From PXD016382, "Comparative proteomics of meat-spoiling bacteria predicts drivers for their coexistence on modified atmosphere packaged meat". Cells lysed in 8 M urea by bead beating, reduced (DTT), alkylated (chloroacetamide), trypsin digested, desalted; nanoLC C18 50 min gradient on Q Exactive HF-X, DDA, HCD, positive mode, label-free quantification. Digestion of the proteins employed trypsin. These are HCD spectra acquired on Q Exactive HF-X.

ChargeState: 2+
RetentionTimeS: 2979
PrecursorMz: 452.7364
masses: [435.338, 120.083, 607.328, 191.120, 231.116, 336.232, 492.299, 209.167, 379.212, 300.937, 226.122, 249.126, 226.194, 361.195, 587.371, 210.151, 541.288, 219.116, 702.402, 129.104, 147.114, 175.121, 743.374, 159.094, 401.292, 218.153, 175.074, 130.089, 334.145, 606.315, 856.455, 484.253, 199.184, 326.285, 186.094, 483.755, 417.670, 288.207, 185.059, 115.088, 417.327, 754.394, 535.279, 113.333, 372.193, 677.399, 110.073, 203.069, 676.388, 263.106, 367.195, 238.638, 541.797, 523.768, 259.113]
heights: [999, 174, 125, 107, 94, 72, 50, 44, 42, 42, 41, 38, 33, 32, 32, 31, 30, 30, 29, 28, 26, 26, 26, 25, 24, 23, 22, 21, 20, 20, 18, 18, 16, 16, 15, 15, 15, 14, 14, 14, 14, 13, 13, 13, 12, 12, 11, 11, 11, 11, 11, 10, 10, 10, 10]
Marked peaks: 175.12 = y1 +R; 288.21 = y2 +L; 401.29 = y3 +I; 587.37 = y4 +W; 702.40 = y5 +D; 203.07 = b2 +DS; 185.06 = b2-H2O; 175.07 = a2; 159.09 = imm(W)
Peptide: DSDWILR (90%)
PTMs: none | Chemical formula: C40H61N11O13 | Calculated mass: 903.4450 Da | Intensity explained: 7% | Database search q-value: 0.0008 | Precursor neutral mass: 903.458 Da | Residues the ladder does not order: D1-S2